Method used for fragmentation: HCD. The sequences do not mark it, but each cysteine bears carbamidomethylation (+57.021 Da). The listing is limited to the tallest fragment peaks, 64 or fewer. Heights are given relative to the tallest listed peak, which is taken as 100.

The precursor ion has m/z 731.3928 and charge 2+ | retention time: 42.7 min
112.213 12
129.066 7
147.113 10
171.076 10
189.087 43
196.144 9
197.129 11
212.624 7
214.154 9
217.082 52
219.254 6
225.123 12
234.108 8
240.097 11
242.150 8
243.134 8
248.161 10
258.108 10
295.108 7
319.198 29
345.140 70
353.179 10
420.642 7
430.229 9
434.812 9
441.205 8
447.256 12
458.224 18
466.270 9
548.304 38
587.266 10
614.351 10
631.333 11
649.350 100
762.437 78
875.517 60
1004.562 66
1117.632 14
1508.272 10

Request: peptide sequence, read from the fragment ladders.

A neutral mass of 1460.771 Da follows from the precursor at m/z 731.3928 with charge 2+.

The y ladder begins at 19.018 (water plus a proton) and is read from the C-terminus:
y1 147.113: +128.095 = K
y2 248.161: +101.048 = T
y3 319.198: +71.037 = A
y4 447.256: +128.058 = Q
y5 548.304: +101.048 = T
y6 649.350: +101.046 = T
y7 762.437: +113.087 = L/I
y8 875.517: +113.080 = L/I
y9 1004.562: +129.045 = E
The whole peptide (MH+) lies 457.22 above the last y ion, matching a stretch of undetermined residues

b-ion series, N-terminus onward, starting at 1.007 (a proton):
b2 217.082: +216.075 = maybe D + T, or E + S; order not shown
b3 345.140: +128.058 = Q
b4 458.224: +113.084 = L/I
b5 587.266: +129.042 = E

These steps get as far as <216.075>QLELLTTQATK, leaving the gaps open. L stands for leucine or isoleucine, which have the same mass.

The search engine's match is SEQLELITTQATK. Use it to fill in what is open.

The gap of 216.075 is SE, calculated 216.075.
The peptide's calculated mass is 1460.772 Da.

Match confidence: 99%
Interpreted peaks: 147.113 -> y1, 248.161 -> y2, 319.198 -> y3, 447.256 -> y4, 548.304 -> y5, 649.350 -> y6, 762.437 -> y7, 875.517 -> y8, 1004.562 -> y9, 217.082 -> b2, 345.140 -> b3, 458.224 -> b4, 587.266 -> b5, 430.229 -> y4-NH3, 614.351 -> y11-H2O(2+), 189.087 -> a2, 214.154 -> QL-CO internal, 225.123 -> LE-H2O internal, 240.097 -> EQ-H2O internal, 242.150 -> QL internal, 243.134 -> LE internal, 258.108 -> EQ internal